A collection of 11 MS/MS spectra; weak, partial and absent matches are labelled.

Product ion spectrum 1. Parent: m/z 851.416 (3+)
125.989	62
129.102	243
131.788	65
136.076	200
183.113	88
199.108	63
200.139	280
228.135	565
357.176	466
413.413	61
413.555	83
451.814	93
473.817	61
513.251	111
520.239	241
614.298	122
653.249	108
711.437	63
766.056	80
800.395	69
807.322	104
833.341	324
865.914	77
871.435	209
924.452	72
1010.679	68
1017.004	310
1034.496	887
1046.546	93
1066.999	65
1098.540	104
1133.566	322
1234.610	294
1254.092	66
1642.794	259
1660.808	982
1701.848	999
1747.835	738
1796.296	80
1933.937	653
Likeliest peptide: NLEYVSVSPTNNTVYASVTHSNR
How sure: 0.99
Modifications: none | Chemical formula: C109H170N32O39 | Calculated mass: 2551.2303 Da | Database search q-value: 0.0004 | Source protein: SLAM family member 6 (SLAMF6, Q96DU3) | Residues the ladder does not order: N1-L2, S6-V7, P9-N12, S17-V18, H20-R23
Assigned peaks:
y4: 513.251
y5: 614.298
y7: 800.395
y8: 871.435
y9: 1034.496
y10: 1133.566
y11: 1234.610
y15: 1660.808
y16: 1747.835
y18: 1933.937
y19++: 1017.004
y20++: 1098.540
b2: 228.135
b3: 357.176
b4: 520.239
y15-H2O: 1642.794
y16-NH3++: 865.914
a2: 200.139
internal PT: 199.108
immonium Y: 136.076

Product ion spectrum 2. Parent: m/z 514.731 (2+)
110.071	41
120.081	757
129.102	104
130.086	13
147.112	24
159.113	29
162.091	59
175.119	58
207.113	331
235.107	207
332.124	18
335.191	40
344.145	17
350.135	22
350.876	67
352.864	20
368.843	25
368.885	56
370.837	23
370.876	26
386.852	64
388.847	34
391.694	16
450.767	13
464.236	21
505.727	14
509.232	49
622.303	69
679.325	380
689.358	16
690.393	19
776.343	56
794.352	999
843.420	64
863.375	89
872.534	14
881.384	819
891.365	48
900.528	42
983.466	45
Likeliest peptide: FSDGGTETSK
How sure: 0.99
Modifications: none | Chemical formula: C42H65N11O19 | Calculated mass: 1027.4458 Da | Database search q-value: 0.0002 | Source protein: Capping protein-inhibiting regulator of actin dynamics (CRACD, Q6ZU35) | Residues the ladder does not order: G5-T6, T8-S9
Assigned peaks:
y1: 147.112
y3: 335.191
y4: 464.236
y6: 622.303
y7: 679.325
y8: 794.352
y9: 881.384
b2: 235.107
b3: 350.135
y1-H2O: 129.102
y1-NH3: 130.086
y8-H2O: 776.343
y9-H2O: 863.375
b3-H2O: 332.124
a2: 207.113
precursor-H2O++: 505.727
immonium F: 120.081

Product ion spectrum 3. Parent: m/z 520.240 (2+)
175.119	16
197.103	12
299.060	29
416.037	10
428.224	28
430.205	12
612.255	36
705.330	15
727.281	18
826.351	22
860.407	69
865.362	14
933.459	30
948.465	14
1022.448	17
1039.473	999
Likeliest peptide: GRVDNYC[Carbamidomethyl]R
How sure: 0.90
Modifications: carbamidomethylation on C7 | Chemical formula: C41H66N16O14S | Calculated mass: 1038.4665 Da | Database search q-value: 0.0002 | Source protein: HLA class II histocompatibility antigen, DR beta 3 chain (HLA-DRB3, P79483) | Residues the ladder does not order: G1-R2, N5-Y6
Assigned peaks:
y1: 175.119
y4: 612.255
y5: 727.281
y6: 826.351
b4: 428.224
b6: 705.330
b7: 865.362
b2-NH3: 197.103
precursor: 1039.473

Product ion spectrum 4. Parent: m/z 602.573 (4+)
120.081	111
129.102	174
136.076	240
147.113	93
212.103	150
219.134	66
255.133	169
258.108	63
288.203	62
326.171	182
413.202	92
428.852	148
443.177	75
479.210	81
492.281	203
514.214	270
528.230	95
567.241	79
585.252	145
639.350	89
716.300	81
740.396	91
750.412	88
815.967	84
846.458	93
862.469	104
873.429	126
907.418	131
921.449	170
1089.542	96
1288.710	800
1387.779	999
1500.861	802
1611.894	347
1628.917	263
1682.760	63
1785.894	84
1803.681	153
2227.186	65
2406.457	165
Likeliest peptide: YKQETEQLVSNLKEENTLLK
How sure: 0.90
Modifications: none | Chemical formula: C105H175N27O37 | Calculated mass: 2406.2642 Da | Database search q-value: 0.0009 | Source protein: Unconventional myosin-Va (MYO5A, Q9Y4I1) | Residues the ladder does not order: Y1-E6, S10-K13, E14-L19
Assigned peaks:
y1: 147.113
y7: 846.458
y11: 1288.710
y12: 1387.779
y13: 1500.861
y14: 1628.917
b7: 907.418
y1-H2O: 129.102
y14-NH3: 1611.894
y19-NH3: 2227.186
internal QE: 258.108
immonium Y: 136.076

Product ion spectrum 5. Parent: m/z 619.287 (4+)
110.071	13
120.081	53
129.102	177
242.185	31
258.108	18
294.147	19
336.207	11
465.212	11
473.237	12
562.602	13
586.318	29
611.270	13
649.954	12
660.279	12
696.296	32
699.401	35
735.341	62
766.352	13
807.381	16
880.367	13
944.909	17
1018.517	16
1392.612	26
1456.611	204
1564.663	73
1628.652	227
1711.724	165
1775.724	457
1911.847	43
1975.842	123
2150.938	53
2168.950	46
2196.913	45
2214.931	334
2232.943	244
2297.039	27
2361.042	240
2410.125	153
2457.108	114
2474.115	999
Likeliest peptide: LKEQSIFGDHRDEEEETHM[Oxidation]K
How sure: 0.90
Modifications: oxidation on M19 | Chemical formula: C103H160N30O39S | Calculated mass: 2473.1180 Da | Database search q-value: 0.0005 | Source protein: Drebrin (DBN1, Q16643) | Residues the ladder does not order: E3-Q4, G8-D9, R11-H18, M19-K20
Assigned peaks:
y2: 294.147
y10++: 660.279
y11: 1456.611
y13: 1628.652
y14: 1775.724
y15++: 944.909
y16: 1975.842
y18: 2232.943
y19: 2361.042
b2: 242.185
b5: 586.318
b6: 699.401
b9: 1018.517
y1-H2O: 129.102
y11-CH4SO: 1392.612
y13-CH4SO: 1564.663
y14-CH4SO: 1711.724
y16-CH4SO: 1911.847
y18-CH4SO: 2168.950
y18-H2O: 2214.931
y19-CH4SO: 2297.039
precursor: 2474.115
internal EQ: 258.108
internal KEQS: 473.237
immonium H: 110.071
immonium F: 120.081

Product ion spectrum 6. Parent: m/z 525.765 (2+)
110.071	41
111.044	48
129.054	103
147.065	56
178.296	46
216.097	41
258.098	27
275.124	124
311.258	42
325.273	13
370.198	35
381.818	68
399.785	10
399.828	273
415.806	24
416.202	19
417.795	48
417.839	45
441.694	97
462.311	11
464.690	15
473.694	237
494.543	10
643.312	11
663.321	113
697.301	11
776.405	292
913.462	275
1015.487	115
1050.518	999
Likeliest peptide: HHLHYTSR
How sure: 0.90
Modifications: none | Chemical formula: C46H67N17O12 | Calculated mass: 1049.5155 Da | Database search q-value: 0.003 | Source protein: Unconventional myosin-Ig (MYO1G, B0I1T2) | Residues the ladder does not order: H4-R8
Assigned peaks:
y5: 663.321
y6: 776.405
y7: 913.462
b2: 275.124
b3-H2O: 370.198
precursor: 1050.518
immonium H: 110.071

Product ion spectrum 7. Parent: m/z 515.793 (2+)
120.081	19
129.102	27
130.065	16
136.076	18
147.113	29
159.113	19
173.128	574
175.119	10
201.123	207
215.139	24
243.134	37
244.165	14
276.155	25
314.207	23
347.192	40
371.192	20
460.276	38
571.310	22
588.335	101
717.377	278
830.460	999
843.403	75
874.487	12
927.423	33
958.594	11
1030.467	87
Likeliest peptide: SILEQLAEK
How sure: 0.99
Modifications: none | Chemical formula: C45H79N11O16 | Calculated mass: 1029.5706 Da | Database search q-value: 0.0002 | Source protein: Multifunctional protein CAD (CAD, P27708) | Residues the ladder does not order: S1-I2
Assigned peaks:
y1: 147.113
y2: 276.155
y3: 347.192
y4: 460.276
y5: 588.335
y6: 717.377
y7: 830.460
b2: 201.123
b3: 314.207
b5: 571.310
y1-H2O: 129.102
a2: 173.128
internal LE-CO: 215.139
internal LE: 243.134
internal LEQ: 371.192

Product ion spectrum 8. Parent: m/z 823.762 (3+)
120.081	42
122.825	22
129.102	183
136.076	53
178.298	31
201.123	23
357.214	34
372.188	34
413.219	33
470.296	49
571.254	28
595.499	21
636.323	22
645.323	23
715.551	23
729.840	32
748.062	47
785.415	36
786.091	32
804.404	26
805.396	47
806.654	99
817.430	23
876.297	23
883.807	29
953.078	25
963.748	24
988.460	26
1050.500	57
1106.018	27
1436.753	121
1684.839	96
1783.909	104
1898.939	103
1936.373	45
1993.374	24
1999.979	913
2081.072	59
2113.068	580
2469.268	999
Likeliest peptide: DLKITDVIIGFQAC[Carbamidomethyl]C[Carbamidomethyl]RGYLAR
How sure: 0.90
Modifications: carbamidomethylation on C14 and carbamidomethylation on C15 | Chemical formula: C108H177N31O31S2 | Calculated mass: 2468.2668 Da | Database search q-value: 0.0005 | Source protein: Myosin-9 (MYH9, P35579) | Residues the ladder does not order: D1-K3, G10-R21
Assigned peaks:
y12++: 729.840
y14: 1684.839
y15: 1783.909
y16: 1898.939
y17: 1999.979
y18: 2113.068
b3: 357.214
b4: 470.296
a2: 201.123
precursor: 2469.268
immonium F: 120.081
immonium Y: 136.076

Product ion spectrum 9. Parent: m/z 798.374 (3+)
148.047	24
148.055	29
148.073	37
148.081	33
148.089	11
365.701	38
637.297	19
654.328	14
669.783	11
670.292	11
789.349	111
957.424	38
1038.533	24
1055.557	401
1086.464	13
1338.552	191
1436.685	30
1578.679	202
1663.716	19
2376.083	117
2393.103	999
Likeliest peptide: SLAPDRSDDEHDPLDNTSRPR
How sure: 0.60
Assigned peaks:
y6++: 365.701
y9: 1055.557
y11++: 654.328
y12: 1436.685
b9: 957.424
b10: 1086.464
b12: 1338.552
b12++: 669.783
b15: 1663.716
y9-NH3: 1038.533
precursor: 2393.103

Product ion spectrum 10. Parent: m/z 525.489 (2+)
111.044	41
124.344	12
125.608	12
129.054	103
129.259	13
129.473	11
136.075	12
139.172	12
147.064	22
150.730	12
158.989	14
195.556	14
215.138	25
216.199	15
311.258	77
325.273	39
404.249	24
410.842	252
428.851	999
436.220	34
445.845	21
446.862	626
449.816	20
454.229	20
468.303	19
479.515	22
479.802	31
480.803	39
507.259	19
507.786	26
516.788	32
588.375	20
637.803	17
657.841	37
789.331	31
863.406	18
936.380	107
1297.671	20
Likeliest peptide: unassigned

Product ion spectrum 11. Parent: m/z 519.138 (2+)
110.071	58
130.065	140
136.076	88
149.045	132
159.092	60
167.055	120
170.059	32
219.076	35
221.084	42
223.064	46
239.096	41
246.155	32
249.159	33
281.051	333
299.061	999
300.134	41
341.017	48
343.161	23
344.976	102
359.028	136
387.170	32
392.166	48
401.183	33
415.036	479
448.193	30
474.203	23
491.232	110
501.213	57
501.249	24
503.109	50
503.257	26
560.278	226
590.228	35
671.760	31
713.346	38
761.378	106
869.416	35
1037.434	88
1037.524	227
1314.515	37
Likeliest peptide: unidentified

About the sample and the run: Taxonomy: Homo sapiens. Protease used: trypsin. Instrument | Orbitrap Fusion Lumos. Fragment peaks have been charge-reduced to 1+ wherever their charge could be determined.